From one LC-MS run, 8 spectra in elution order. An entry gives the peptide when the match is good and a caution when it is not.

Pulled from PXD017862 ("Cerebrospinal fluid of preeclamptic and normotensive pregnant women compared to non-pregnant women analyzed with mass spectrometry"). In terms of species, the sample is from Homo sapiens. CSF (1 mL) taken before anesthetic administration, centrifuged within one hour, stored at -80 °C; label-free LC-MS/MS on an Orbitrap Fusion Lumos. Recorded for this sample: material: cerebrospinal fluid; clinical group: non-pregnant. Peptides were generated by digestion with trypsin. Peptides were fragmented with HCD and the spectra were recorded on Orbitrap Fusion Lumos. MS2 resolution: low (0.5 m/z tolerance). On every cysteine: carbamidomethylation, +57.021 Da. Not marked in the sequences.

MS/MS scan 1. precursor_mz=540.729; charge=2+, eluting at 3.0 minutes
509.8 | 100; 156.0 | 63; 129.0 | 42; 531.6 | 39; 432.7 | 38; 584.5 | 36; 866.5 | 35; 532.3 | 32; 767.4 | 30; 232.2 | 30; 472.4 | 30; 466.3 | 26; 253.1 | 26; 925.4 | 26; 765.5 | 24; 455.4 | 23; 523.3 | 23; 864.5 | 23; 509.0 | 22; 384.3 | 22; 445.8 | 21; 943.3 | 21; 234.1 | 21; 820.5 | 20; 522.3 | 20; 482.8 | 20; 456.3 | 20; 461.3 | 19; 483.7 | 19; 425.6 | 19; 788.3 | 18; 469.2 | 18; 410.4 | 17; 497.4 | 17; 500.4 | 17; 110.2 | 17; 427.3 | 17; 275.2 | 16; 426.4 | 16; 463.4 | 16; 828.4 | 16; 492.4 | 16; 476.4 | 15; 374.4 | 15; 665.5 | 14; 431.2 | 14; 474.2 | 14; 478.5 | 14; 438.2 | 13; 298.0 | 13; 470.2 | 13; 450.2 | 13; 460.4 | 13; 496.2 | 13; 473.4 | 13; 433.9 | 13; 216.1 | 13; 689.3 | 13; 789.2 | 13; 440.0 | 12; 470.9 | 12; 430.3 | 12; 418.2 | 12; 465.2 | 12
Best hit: HDSGYEVHH, probable, 95%
Theoretical neutral mass: 1079.4421 Da; Source protein: Amyloid-beta precursor protein (APP, P05067); Stretches of unproven order: S3-E6
Labelled peaks:
509.8 | 100 (?); 156.0 | 63 (y1); 129.0 | 42 (?); 531.6 | 39 (parent-18(2+)); 432.7 | 38 (?); 584.5 | 36 (?); 866.5 | 35 (?); 532.3 | 32 (?); 767.4 | 30 (?); 232.2 | 30 (?); 472.4 | 30 (y8(2+)); 466.3 | 26 (?); 253.1 | 26 (b2); 925.4 | 26 (b8); 765.5 | 24 (?); 455.4 | 23 (?); 523.3 | 23 (?); 864.5 | 23 (?); 509.0 | 22 (?); 384.3 | 22 (?); 445.8 | 21 (?); 943.3 | 21 (y8); 234.1 | 21 (?); 820.5 | 20 (?); 522.3 | 20 (?); 482.8 | 20 (?); 456.3 | 20 (?); 461.3 | 19 (?); 483.7 | 19 (?); 425.6 | 19 (?); 788.3 | 18 (b7); 469.2 | 18 (?); 410.4 | 17 (?); 497.4 | 17 (?); 500.4 | 17 (?); 110.2 | 17 (?); 427.3 | 17 (?); 275.2 | 16 (y2-18); 426.4 | 16 (?); 463.4 | 16 (?); 828.4 | 16 (y7); 492.4 | 16 (?); 476.4 | 15 (?); 374.4 | 15 (?); 665.5 | 14 (?); 431.2 | 14 (?); 474.2 | 14 (?); 478.5 | 14 (?); 438.2 | 13 (?); 298.0 | 13 (?); 470.2 | 13 (?); 450.2 | 13 (?); 460.4 | 13 (?); 496.2 | 13 (?); 473.4 | 13 (?); 433.9 | 13 (?); 216.1 | 13 (?); 689.3 | 13 (b6); 789.2 | 13 (?); 440.0 | 12 (?); 470.9 | 12 (?); 430.3 | 12 (?); 418.2 | 12 (?); 465.2 | 12 (?)

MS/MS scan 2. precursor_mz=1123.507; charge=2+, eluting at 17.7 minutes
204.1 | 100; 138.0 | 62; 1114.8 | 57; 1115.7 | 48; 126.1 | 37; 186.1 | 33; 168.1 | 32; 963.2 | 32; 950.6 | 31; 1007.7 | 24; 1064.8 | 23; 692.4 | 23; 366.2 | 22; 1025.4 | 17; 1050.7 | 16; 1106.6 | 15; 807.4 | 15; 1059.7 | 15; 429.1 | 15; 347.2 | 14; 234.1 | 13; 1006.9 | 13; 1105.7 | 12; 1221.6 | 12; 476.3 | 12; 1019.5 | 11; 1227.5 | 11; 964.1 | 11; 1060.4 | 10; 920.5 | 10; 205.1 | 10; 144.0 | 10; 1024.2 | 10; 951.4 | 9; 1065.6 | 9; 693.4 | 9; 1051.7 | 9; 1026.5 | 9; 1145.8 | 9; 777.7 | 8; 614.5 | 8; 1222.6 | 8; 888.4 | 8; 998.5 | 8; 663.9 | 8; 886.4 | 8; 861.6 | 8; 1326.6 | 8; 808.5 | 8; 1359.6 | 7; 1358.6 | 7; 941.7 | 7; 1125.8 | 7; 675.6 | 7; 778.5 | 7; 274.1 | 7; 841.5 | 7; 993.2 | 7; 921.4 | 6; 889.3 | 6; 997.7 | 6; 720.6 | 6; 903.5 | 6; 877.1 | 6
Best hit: KANDESNEHSDVIDSQ(deam)ELSK, probable, 95%
Theoretical neutral mass: 2244.9982 Da; Source protein: Osteopontin (SPP1, P10451); Stretches of unproven order: N3-D4, E5-E8, S10-D11, S15-Q16, S19-K20
Labelled peaks:
204.1 | 100 (?); 138.0 | 62 (?); 1114.8 | 57 (parent-18(2+)); 1115.7 | 48 (?); 126.1 | 37 (?); 186.1 | 33 (?); 168.1 | 32 (?); 963.2 | 32 (?); 950.6 | 31 (b17(2+)); 1007.7 | 24 (?); 1064.8 | 23 (?); 692.4 | 23 (y6); 366.2 | 22 (?); 1025.4 | 17 (b9); 1050.7 | 16 (b19(2+) or y19-18(2+)); 1106.6 | 15 (?); 807.4 | 15 (y7); 1059.7 | 15 (y19(2+)); 429.1 | 15 (b4); 347.2 | 14 (y3); 234.1 | 13 (y2); 1006.9 | 13 (b18(2+)); 1105.7 | 12 (?); 1221.6 | 12 (y11); 476.3 | 12 (y4); 1019.5 | 11 (y9); 1227.5 | 11 (b11); 964.1 | 11 (?); 1060.4 | 10 (?); 920.5 | 10 (y8); 205.1 | 10 (?); 144.0 | 10 (?); 1024.2 | 10 (y18(2+)); 951.4 | 9 (?); 1065.6 | 9 (?); 693.4 | 9 (y6 iso1); 1051.7 | 9 (?); 1026.5 | 9 (b9 iso1); 1145.8 | 9 (?); 777.7 | 8 (?); 614.5 | 8 (?); 1222.6 | 8 (y11 iso1); 888.4 | 8 (b8); 998.5 | 8 (?); 663.9 | 8 (b12(2+)); 886.4 | 8 (?); 861.6 | 8 (?); 1326.6 | 8 (b12); 808.5 | 8 (y7 iso1); 1359.6 | 7 (y12 iso1); 1358.6 | 7 (y12); 941.7 | 7 (?); 1125.8 | 7 (?); 675.6 | 7 (?); 778.5 | 7 (?); 274.1 | 7 (?); 841.5 | 7 (?); 993.2 | 7 (?); 921.4 | 6 (y8 iso1); 889.3 | 6 (?); 997.7 | 6 (?); 720.6 | 6 (b13(2+)); 903.5 | 6 (y8-17); 877.1 | 6 (?)

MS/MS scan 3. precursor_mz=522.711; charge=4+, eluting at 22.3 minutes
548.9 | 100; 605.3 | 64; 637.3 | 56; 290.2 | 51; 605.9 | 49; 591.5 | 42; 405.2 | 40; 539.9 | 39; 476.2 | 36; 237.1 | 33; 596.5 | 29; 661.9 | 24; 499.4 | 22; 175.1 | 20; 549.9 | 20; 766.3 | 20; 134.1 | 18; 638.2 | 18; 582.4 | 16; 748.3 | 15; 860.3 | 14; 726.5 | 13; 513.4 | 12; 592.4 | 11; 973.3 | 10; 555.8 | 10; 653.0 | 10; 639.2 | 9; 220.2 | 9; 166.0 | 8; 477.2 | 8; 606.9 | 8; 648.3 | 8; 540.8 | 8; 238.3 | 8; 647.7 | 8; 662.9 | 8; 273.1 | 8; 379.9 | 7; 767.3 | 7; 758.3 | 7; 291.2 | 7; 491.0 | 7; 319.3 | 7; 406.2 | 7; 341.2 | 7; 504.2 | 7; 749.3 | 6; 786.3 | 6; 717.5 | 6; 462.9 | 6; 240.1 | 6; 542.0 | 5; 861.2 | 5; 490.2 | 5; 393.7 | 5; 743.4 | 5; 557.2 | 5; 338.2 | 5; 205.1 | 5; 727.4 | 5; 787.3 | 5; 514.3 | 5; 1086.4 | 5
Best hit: unassigned

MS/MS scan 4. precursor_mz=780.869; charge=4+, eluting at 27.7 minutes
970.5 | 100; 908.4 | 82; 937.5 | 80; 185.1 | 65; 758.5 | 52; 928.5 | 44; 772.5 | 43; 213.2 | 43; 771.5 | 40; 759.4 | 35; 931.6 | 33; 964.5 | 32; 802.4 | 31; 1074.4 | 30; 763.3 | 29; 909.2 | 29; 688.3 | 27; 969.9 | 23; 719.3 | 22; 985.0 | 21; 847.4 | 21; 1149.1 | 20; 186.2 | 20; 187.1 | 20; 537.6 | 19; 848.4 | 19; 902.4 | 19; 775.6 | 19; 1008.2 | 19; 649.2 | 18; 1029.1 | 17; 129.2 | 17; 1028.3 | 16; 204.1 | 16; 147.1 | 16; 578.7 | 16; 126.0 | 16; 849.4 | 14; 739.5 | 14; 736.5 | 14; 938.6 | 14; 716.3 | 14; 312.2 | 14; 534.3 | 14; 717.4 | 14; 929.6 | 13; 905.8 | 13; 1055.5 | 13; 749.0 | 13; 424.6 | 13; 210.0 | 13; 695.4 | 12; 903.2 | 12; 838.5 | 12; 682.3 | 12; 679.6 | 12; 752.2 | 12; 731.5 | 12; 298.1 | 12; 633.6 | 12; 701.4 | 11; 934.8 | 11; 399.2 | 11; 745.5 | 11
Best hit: VLVSPLSKEDAGEYECHASNSQGQASASAK, probable, 90%
Theoretical neutral mass: 3119.4466 Da; Source protein: Insulin-like growth factor-binding protein 7 (IGFBP7, Q16270); Stretches of unproven order: V1-L2, P5-K8, E9-E15, C16-S21, G23-Q24, A25-A29
Labelled peaks:
970.5 | 100 (y28(3+)); 908.4 | 82 (y26(3+)); 937.5 | 80 (y27(3+)); 185.1 | 65 (a2); 758.5 | 52 (?); 928.5 | 44 (?); 772.5 | 43 (?); 213.2 | 43 (b2); 771.5 | 40 (?); 759.4 | 35 (?); 931.6 | 33 (?); 964.5 | 32 (?); 802.4 | 31 (?); 1074.4 | 30 (?); 763.3 | 29 (?); 909.2 | 29 (?); 688.3 | 27 (?); 969.9 | 23 (?); 719.3 | 22 (y8); 985.0 | 21 (?); 847.4 | 21 (y9); 1149.1 | 20 (y22(2+)); 186.2 | 20 (?); 187.1 | 20 (?); 537.6 | 19 (?); 848.4 | 19 (?); 902.4 | 19 (?); 775.6 | 19 (?); 1008.2 | 19 (?); 649.2 | 18 (?); 1029.1 | 17 (?); 129.2 | 17 (y1-18); 1028.3 | 16 (?); 204.1 | 16 (?); 147.1 | 16 (y1); 578.7 | 16 (?); 126.0 | 16 (?); 849.4 | 14 (?); 739.5 | 14 (?); 736.5 | 14 (?); 938.6 | 14 (?); 716.3 | 14 (?); 312.2 | 14 (b3); 534.3 | 14 (y6); 717.4 | 14 (?); 929.6 | 13 (?); 905.8 | 13 (?); 1055.5 | 13 (?); 749.0 | 13 (?); 424.6 | 13 (?); 210.0 | 13 (?); 695.4 | 12 (?); 903.2 | 12 (?); 838.5 | 12 (?); 682.3 | 12 (?); 679.6 | 12 (?); 752.2 | 12 (y15(2+)); 731.5 | 12 (?); 298.1 | 12 (?); 633.6 | 12 (?); 701.4 | 11 (y8-18); 934.8 | 11 (?); 399.2 | 11 (b4); 745.5 | 11 (?)

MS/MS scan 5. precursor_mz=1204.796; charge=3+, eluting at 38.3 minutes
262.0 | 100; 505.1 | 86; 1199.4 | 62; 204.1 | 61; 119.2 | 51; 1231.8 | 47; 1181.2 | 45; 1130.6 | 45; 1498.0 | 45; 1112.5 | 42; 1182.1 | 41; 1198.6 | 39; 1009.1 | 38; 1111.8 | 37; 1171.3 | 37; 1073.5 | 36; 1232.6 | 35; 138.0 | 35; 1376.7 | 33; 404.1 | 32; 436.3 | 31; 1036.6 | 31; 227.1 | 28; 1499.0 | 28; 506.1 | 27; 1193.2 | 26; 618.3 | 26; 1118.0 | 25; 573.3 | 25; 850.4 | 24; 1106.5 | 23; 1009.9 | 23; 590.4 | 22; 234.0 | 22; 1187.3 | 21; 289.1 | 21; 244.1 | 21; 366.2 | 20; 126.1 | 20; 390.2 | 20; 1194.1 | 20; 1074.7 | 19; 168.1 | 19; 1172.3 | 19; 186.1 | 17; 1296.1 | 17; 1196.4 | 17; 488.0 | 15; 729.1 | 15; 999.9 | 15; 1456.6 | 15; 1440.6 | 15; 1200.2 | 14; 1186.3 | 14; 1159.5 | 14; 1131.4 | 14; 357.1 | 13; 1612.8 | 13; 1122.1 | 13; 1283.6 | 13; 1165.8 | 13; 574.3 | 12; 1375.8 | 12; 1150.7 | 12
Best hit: TCQDINECETTNECREDEMCWNYHGGFR picked at isotope +1, uncertain, 50%; or TCQDIN(deam)ECETTNECREDEMCWNYHGGFR, outside chance, 25%; or TCQDINECETTN(deam)ECREDEMCWNYHGGFR, outside chance, 10%
Source protein: EGF-containing fibulin-like extracellular matrix protein 1 (EFEMP1, Q12805)
Labelled peaks for the leading candidate:
262.0 | 100 (b2); 505.1 | 86 (b4); 1199.4 | 62 (b19-18(2+)); 204.1 | 61 (?); 119.2 | 51 (?); 1231.8 | 47 (y19(2+)); 1181.2 | 45 (y18(2+)); 1130.6 | 45 (y17(2+)); 1498.0 | 45 (y23(2+)); 1112.5 | 42 (?); 1182.1 | 41 (?); 1198.6 | 39 (parent-18(3+)); 1009.1 | 38 (y15(2+)); 1111.8 | 37 (?); 1171.3 | 37 (?); 1073.5 | 36 (y16(2+)); 1232.6 | 35 (?); 138.0 | 35 (?); 1376.7 | 33 (?); 404.1 | 32 (?); 436.3 | 31 (y4); 1036.6 | 31 (y8); 227.1 | 28 (?); 1499.0 | 28 (?); 506.1 | 27 (b4 iso1); 1193.2 | 26 (?); 618.3 | 26 (b5); 1118.0 | 25 (?); 573.3 | 25 (y5); 850.4 | 24 (y7); 1106.5 | 23 (?); 1009.9 | 23 (?); 590.4 | 22 (?); 234.0 | 22 (a2); 1187.3 | 21 (?); 289.1 | 21 (?); 244.1 | 21 (b2-18); 366.2 | 20 (?); 126.1 | 20 (?); 390.2 | 20 (b3); 1194.1 | 20 (?); 1074.7 | 19 (?); 168.1 | 19 (?); 1172.3 | 19 (?); 186.1 | 17 (?); 1296.1 | 17 (y20(2+)); 1196.4 | 17 (y9); 488.0 | 15 (b4-17); 729.1 | 15 (y11(2+)); 999.9 | 15 (y15-18(2+)); 1456.6 | 15 (y11); 1440.6 | 15 (y22(2+)); 1200.2 | 14 (?); 1186.3 | 14 (?); 1159.5 | 14 (?); 1131.4 | 14 (?); 357.1 | 13 (?); 1612.8 | 13 (?); 1122.1 | 13 (?); 1283.6 | 13 (?); 1165.8 | 13 (?); 574.3 | 12 (y5 iso1); 1375.8 | 12 (?); 1150.7 | 12 (b9)

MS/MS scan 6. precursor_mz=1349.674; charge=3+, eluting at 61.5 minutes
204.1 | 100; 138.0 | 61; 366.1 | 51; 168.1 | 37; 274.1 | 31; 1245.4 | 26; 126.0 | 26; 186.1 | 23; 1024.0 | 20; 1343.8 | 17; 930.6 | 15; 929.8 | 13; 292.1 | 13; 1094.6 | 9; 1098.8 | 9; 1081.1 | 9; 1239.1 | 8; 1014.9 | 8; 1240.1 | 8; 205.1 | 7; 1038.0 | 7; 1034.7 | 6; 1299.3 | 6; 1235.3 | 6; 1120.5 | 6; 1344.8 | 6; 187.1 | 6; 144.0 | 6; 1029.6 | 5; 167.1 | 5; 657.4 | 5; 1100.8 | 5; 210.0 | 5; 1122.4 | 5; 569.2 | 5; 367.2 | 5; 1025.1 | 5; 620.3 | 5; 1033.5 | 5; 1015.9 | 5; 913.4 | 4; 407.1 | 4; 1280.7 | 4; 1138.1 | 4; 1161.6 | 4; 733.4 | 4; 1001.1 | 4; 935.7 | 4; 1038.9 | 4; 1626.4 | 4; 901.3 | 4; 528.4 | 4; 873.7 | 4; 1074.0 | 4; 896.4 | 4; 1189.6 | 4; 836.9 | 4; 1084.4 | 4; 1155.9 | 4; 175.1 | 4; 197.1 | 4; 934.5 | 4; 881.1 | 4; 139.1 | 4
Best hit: EALPSWLHWDSQSHTLEGLPLDTDKGVHYISVSATR picked at isotope +1, probable, 90%
Theoretical neutral mass: 4044.9970 Da; Source protein: Dystroglycan 1 (DAG1, Q14118); Stretches of unproven order: E1-L3, P4-H8, D10-E17, P20-K25, G26-V27, S31-T35
Labelled peaks:
204.1 | 100 (?); 138.0 | 61 (?); 366.1 | 51 (?); 168.1 | 37 (?); 274.1 | 31 (?); 1245.4 | 26 (y33(3+)); 126.0 | 26 (?); 186.1 | 23 (?); 1024.0 | 20 (?); 1343.8 | 17 (?); 930.6 | 15 (?); 929.8 | 13 (y17(2+)); 292.1 | 13 (?); 1094.6 | 9 (b19(2+)); 1098.8 | 9 (?); 1081.1 | 9 (?); 1239.1 | 8 (y33-18(3+)); 1014.9 | 8 (y19(2+)); 1240.1 | 8 (?); 205.1 | 7 (?); 1038.0 | 7 (b18(2+)); 1034.7 | 6 (?); 1299.3 | 6 (?); 1235.3 | 6 (?); 1120.5 | 6 (b9); 1344.8 | 6 (?); 187.1 | 6 (?); 144.0 | 6 (?); 1029.6 | 5 (?); 167.1 | 5 (?); 657.4 | 5 (?); 1100.8 | 5 (?); 210.0 | 5 (?); 1122.4 | 5 (?); 569.2 | 5 (?); 367.2 | 5 (?); 1025.1 | 5 (?); 620.3 | 5 (y6); 1033.5 | 5 (y9); 1015.9 | 5 (?); 913.4 | 4 (?); 407.1 | 4 (?); 1280.7 | 4 (?); 1138.1 | 4 (?); 1161.6 | 4 (?); 733.4 | 4 (y7); 1001.1 | 4 (?); 935.7 | 4 (?); 1038.9 | 4 (?); 1626.4 | 4 (?); 901.3 | 4 (?); 528.4 | 4 (?); 873.7 | 4 (?); 1074.0 | 4 (?); 896.4 | 4 (y8); 1189.6 | 4 (y11); 836.9 | 4 (?); 1084.4 | 4 (?); 1155.9 | 4 (?); 175.1 | 4 (y1); 197.1 | 4 (?); 934.5 | 4 (b8); 881.1 | 4 (?); 139.1 | 4 (?)

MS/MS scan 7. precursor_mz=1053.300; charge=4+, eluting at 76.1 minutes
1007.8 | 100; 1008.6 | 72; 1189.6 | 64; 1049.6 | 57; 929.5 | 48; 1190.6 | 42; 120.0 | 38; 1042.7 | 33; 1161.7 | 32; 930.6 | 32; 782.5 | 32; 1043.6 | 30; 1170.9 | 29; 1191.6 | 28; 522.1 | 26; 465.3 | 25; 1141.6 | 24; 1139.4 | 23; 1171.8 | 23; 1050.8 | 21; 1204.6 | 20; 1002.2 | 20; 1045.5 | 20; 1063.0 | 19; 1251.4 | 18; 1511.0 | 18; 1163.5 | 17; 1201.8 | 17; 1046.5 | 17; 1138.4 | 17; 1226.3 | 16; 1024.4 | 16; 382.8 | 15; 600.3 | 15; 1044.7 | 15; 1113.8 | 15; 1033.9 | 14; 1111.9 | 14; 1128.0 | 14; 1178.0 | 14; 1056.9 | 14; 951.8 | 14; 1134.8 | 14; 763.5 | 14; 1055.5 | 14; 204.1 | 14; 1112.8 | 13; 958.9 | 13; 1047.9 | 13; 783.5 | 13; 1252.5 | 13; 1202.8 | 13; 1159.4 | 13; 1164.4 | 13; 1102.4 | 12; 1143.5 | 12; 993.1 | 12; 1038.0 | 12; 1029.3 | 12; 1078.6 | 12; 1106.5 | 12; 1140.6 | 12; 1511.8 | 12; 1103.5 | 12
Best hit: RTVAAPSVFIFPPSDEQLKSGTASVVCLLNNFYPREAK picked at isotope +1, favoured, 65%; or RTVAAPSVFIFPPSDEQLKSGTASVVCLLN(deam)NFYPREAK, outside chance, 15%; or anything else, outside chance, 20%
The extra dalton could be deamidation or an isotope peak.
Labelled peaks for the leading candidate:
1007.8 | 100 (y27(3+)); 1008.6 | 72 (?); 1189.6 | 64 (b11); 1049.6 | 57 (?); 929.5 | 48 (b9); 1190.6 | 42 (b11 iso1); 120.0 | 38 (F immonium); 1042.7 | 33 (b10 or b19(2+)); 1161.7 | 32 (a11); 930.6 | 32 (b9 iso1); 782.5 | 32 (b8); 1043.6 | 30 (?); 1170.9 | 29 (?); 1191.6 | 28 (?); 522.1 | 26 (b10(2+)); 465.3 | 25 (b9(2+)); 1141.6 | 24 (?); 1139.4 | 23 (?); 1171.8 | 23 (?); 1050.8 | 21 (?); 1204.6 | 20 (?); 1002.2 | 20 (?); 1045.5 | 20 (?); 1063.0 | 19 (?); 1251.4 | 18 (y10); 1511.0 | 18 (y27(2+)); 1163.5 | 17 (?); 1201.8 | 17 (?); 1046.5 | 17 (?); 1138.4 | 17 (y9); 1226.3 | 16 (?); 1024.4 | 16 (y8); 382.8 | 15 (?); 600.3 | 15 (y5); 1044.7 | 15 (?); 1113.8 | 15 (?); 1033.9 | 14 (?); 1111.9 | 14 (?); 1128.0 | 14 (y20(2+)); 1178.0 | 14 (?); 1056.9 | 14 (?); 951.8 | 14 (?); 1134.8 | 14 (?); 763.5 | 14 (y6); 1055.5 | 14 (?); 204.1 | 14 (?); 1112.8 | 13 (?); 958.9 | 13 (?); 1047.9 | 13 (?); 783.5 | 13 (b8 iso1); 1252.5 | 13 (y10 iso1); 1202.8 | 13 (?); 1159.4 | 13 (?); 1164.4 | 13 (?); 1102.4 | 12 (?); 1143.5 | 12 (?); 993.1 | 12 (?); 1038.0 | 12 (?); 1029.3 | 12 (?); 1078.6 | 12 (?); 1106.5 | 12 (?); 1140.6 | 12 (?); 1511.8 | 12 (?); 1103.5 | 12 (?)

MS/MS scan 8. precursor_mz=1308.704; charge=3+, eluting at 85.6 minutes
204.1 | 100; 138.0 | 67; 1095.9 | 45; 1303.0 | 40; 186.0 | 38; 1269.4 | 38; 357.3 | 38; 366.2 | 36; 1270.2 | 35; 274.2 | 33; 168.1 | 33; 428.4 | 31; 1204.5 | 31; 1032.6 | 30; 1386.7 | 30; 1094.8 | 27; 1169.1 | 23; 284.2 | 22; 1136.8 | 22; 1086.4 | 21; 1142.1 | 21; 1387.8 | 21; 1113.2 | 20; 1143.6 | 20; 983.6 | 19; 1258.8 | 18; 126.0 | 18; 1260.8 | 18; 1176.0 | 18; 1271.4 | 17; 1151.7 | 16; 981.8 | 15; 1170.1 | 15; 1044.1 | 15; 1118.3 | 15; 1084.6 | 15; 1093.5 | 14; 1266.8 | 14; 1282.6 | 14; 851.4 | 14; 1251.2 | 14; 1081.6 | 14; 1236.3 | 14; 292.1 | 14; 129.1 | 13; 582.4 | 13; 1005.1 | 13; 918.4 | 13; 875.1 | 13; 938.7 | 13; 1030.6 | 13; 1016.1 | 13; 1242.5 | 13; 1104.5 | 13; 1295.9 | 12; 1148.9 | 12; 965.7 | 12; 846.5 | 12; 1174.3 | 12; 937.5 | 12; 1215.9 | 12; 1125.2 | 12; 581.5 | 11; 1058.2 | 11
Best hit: LSITGTYDLKSVLGQLGITKVFSN(deam)GADLSGVTEEAPLK picked at isotope +1, probable, 90%
Theoretical neutral mass: 3922.0827 Da; Source protein: Alpha-1-antitrypsin (SERPINA1, P01009); Stretches of unproven order: L1-D8, L9-L13, G14-Q15, L16-I18, T19-V21, F22-N24, G25-A26, S29-E34, P36-K38
Labelled peaks:
204.1 | 100 (?); 138.0 | 67 (?); 1095.9 | 45 (?); 1303.0 | 40 (?); 186.0 | 38 (?); 1269.4 | 38 (b24(2+)); 357.3 | 38 (y3); 366.2 | 36 (?); 1270.2 | 35 (?); 274.2 | 33 (?); 168.1 | 33 (?); 428.4 | 31 (y4); 1204.5 | 31 (?); 1032.6 | 30 (y20(2+)); 1386.7 | 30 (y14); 1094.8 | 27 (b21(2+)); 1169.1 | 23 (?); 284.2 | 22 (?); 1136.8 | 22 (?); 1086.4 | 21 (?); 1142.1 | 21 (?); 1387.8 | 21 (y14 iso1); 1113.2 | 20 (?); 1143.6 | 20 (y11); 983.6 | 19 (?); 1258.8 | 18 (y12); 126.0 | 18 (?); 1260.8 | 18 (?); 1176.0 | 18 (?); 1271.4 | 17 (?); 1151.7 | 16 (?); 981.8 | 15 (?); 1170.1 | 15 (?); 1044.1 | 15 (?); 1118.3 | 15 (?); 1084.6 | 15 (?); 1093.5 | 14 (?); 1266.8 | 14 (y25(2+)); 1282.6 | 14 (?); 851.4 | 14 (b8); 1251.2 | 14 (?); 1081.6 | 14 (?); 1236.3 | 14 (?); 292.1 | 14 (?); 129.1 | 13 (y1-18); 582.4 | 13 (?); 1005.1 | 13 (?); 918.4 | 13 (?); 875.1 | 13 (?); 938.7 | 13 (?); 1030.6 | 13 (y10); 1016.1 | 13 (?); 1242.5 | 13 (?); 1104.5 | 13 (?); 1295.9 | 12 (?); 1148.9 | 12 (?); 965.7 | 12 (?); 846.5 | 12 (?); 1174.3 | 12 (y23(2+)); 937.5 | 12 (?); 1215.9 | 12 (?); 1125.2 | 12 (?); 581.5 | 11 (?); 1058.2 | 11 (?)